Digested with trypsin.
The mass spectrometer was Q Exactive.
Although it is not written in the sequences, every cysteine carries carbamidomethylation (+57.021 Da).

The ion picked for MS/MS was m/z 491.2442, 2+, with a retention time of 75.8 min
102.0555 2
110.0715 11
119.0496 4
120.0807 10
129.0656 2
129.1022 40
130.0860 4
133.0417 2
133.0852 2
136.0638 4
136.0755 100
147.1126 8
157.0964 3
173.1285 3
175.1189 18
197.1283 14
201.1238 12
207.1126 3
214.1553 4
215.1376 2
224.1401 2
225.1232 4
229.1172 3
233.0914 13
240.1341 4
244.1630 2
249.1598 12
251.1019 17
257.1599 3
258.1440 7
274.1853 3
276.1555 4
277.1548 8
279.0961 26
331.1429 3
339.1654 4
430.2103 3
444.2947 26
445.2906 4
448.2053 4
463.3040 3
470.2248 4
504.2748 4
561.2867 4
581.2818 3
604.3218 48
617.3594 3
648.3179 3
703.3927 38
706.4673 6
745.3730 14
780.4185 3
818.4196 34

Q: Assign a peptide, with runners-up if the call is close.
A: {"YDVCGIVR": "99%"}

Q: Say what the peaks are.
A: [(133.0417, "immonium C(cam)"), (136.0755, "immonium Y"), (175.1189, "y1"), (251.1019, "a2"), (257.1599, "y2-NH3"), (274.1853, "y2"), (279.0961, "b2"), (331.1429, "int(CGI)"), (430.2103, "int(VCGI)"), (444.2947, "y4"), (604.3218, "y5"), (703.3927, "y6"), (818.4196, "y7")]